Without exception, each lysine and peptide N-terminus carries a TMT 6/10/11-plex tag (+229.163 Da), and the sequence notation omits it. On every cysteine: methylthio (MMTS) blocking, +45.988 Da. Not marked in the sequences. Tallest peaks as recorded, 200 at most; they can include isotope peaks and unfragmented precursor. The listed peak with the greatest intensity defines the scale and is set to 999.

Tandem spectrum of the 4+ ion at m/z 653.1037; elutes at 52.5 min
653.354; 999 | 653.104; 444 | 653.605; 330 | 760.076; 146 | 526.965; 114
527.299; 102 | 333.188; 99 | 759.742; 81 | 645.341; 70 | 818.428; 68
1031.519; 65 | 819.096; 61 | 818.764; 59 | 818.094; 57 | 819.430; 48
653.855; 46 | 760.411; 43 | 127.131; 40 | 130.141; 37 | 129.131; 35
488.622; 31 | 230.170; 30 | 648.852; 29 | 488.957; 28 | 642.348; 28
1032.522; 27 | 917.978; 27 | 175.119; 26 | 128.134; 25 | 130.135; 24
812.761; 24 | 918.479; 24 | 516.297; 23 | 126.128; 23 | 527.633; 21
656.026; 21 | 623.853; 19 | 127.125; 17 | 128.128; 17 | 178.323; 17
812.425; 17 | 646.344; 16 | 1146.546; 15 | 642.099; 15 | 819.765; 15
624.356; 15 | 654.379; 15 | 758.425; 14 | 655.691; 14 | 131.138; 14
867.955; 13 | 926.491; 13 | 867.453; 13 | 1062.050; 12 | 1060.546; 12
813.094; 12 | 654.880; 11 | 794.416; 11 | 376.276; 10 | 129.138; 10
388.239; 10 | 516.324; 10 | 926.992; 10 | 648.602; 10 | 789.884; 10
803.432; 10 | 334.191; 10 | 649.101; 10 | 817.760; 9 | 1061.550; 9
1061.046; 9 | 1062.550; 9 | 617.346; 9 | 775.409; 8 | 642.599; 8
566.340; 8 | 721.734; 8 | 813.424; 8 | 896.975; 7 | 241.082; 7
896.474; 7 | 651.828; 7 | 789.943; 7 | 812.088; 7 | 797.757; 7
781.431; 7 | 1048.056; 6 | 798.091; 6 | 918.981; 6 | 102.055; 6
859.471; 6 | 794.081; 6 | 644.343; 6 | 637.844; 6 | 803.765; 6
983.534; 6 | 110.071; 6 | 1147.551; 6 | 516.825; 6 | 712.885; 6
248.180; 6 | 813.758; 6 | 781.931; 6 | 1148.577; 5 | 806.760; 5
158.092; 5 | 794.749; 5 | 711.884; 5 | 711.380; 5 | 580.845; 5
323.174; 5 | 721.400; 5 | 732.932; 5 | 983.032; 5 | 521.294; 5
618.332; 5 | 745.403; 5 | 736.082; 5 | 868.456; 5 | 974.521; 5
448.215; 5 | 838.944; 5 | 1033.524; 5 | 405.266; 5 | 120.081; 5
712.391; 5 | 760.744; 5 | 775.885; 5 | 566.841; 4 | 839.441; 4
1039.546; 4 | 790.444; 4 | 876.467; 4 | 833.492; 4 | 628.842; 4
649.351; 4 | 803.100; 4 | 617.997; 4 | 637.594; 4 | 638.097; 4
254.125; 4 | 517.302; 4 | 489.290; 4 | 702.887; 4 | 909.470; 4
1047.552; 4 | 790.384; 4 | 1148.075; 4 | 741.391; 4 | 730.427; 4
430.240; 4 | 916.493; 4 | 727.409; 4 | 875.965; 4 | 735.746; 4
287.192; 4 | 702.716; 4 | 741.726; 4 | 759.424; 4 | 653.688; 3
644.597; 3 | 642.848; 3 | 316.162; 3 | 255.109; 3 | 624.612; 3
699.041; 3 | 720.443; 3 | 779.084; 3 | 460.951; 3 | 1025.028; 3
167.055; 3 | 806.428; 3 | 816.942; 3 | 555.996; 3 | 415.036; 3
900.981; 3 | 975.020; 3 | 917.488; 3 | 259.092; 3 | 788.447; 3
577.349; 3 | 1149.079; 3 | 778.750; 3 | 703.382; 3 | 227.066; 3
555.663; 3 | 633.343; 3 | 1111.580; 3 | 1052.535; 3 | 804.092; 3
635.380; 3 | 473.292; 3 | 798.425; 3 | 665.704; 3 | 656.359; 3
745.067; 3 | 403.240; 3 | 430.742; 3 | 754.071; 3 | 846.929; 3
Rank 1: GTQEITGDDRFELIKDGTR (prob. 99%)
Mods: only the fixed ones
Cleavages seen: 16 of 18
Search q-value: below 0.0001
Taxon: Mus musculus
Precursor neutral mass: 2608.386 Da
Fragment assignments: 102.055: imm(E), 120.081: imm(F), 126.128: reporter, 127.125: reporter, 127.131: reporter, 128.128: reporter, 128.134: reporter, 129.131: reporter, 129.138: reporter, 130.135: reporter, 130.141: reporter, 131.138: reporter, 158.092: y1-NH3, 175.119: y1, 230.170: tag ion, 287.192: b1, 316.162: y3-NH3, 333.188: y3, 334.191: y3 M+1, 388.239: b2, 403.240: y5++, 448.215: y4, 473.292: internal KD, 488.622: y10+++, 488.957: y10+++ M+1, 489.290: y10+++ M+2, 516.297: b3, 516.324: y7++, 516.825: y7++ M+1, 517.302: b3 M+1, 526.965: y11+++, 527.299: y11+++ M+1, 527.633: y11+++ M+2, 580.845: y8++, 617.346: a4, 617.997: y14+++, 618.332: y14+++ M+1, 645.341: b4, 646.344: b4 M+1, 648.602: parent-H2O++++, 648.852: parent-NH3++++, 649.101: parent-NH3++++ M+1, 649.351: parent-NH3++++ M+2, 653.104: parent++++, 653.354: parent++++ M+1, 653.605: parent++++ M+2, 653.855: parent++++ M+3, 655.691: y15+++, 656.026: y15+++ M+1, 656.359: y15+++ M+2, 721.400: b15+++, 721.734: b15+++ M+1, 730.427: a5, 741.391: y17+++, 741.726: y17+++ M+1, 758.425: b5, 759.424: b5 M+1, 759.742: b16+++, 760.076: b16+++ M+1, 760.411: b16+++ M+2, 760.744: b16+++ M+3, 778.750: b17+++, 779.084: b17+++ M+1, 781.431: y11-NH3++, 781.931: y11-NH3++ M+1, 788.447: y5-NH3, 789.884: b12++, 789.943: y11++, 790.384: b12++ M+1, 790.444: y11++ M+1, 812.425: b18+++, 812.761: b18+++ M+1, 813.094: b18+++ M+2, 813.424: b18+++ M+3, 838.944: y12-NH3++, 839.441: y12-NH3++ M+1, 859.471: b6, 867.453: y13-NH3++, 867.955: y13-NH3++ M+1, 868.456: y13-NH3++ M+2, 875.965: y13++, 876.467: y13++ M+1, 916.493: b7, 917.488: b7 M+1, 917.978: y14-NH3++, 918.479: y14-NH3++ M+1, 918.981: y14-NH3++ M+2, 926.491: y14++, 926.992: y14++ M+1, 974.521: y15-NH3++, 975.020: y15-NH3++ M+1, 983.032: y15++, 983.534: y15++ M+1, 1031.519: b8, 1032.522: b8 M+1, 1033.524: b8 M+2, 1047.552: y16++, 1048.056: y16++ M+1, 1111.580: y17++, 1146.546: b9, 1147.551: b9 M+1

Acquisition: The sample under study is from Mus musculus. Conditions of this sample: strain: C57BL/6J; material: quadriceps muscle; extract: TiO2 phosphopeptide enrichment (acetyl-lysine flow-through); sex: female; mixed groups: young, aged, aged + Corylin, pooled reference. Digested with trypsin. The peptides were measured on Orbitrap Fusion Lumos.